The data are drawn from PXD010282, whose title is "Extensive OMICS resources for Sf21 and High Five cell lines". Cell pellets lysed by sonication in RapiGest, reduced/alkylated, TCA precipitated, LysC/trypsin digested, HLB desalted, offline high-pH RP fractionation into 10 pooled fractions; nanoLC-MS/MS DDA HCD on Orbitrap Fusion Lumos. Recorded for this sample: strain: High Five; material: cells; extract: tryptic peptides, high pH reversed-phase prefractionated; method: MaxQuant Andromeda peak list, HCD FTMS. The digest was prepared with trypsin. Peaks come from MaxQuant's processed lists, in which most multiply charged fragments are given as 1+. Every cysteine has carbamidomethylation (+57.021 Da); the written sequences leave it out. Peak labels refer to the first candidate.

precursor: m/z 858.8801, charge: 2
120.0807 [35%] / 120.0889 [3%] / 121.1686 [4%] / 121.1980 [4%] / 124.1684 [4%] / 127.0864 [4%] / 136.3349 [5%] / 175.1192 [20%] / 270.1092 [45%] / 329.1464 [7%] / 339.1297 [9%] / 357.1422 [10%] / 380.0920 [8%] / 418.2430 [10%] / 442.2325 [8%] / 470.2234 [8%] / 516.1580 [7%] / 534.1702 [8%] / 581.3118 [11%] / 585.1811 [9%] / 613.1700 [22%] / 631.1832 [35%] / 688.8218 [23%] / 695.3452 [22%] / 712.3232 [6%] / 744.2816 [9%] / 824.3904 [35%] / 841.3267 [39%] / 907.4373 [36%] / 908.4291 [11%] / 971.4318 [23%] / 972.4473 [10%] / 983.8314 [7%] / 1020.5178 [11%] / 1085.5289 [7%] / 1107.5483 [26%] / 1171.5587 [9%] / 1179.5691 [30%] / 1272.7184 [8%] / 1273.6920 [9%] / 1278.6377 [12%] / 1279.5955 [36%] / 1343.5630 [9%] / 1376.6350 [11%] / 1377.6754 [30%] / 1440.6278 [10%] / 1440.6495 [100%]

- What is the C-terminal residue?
  Residue: arginine (R).

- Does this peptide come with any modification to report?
  Yes, list acetylation on the N-terminus and oxidation on M8.

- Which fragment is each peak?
  y13: 1440.65
PGD internal: 270.11
y12-64: 1279.60
y8-64: 907.44
F immonium: 120.08
y7: 824.39
y10-64: 1107.55
y8: 971.43
y6: 695.35
y1: 175.12
y9-64: 1020.52
y5: 581.31
PGDS internal: 357.14
y4: 418.24
y12: 1343.56
y10: 1171.56
PGDSL internal: 470.22
y13-17^2+: 712.32

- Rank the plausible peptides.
  1. [Acetyl]-SFPGDSLM[Oxidation]ENYGSVR [near certain]

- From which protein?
  Cationic amino acid transporter 2-like (LOC113498606, A0A7E5W1I7, Trichoplusia ni), residues 2 to 16.

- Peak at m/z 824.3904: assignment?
  m/z 824.3904 is y7: the last 7 residues (ENYGSVR), charge 1+.

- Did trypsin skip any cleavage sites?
  No missed cleavages.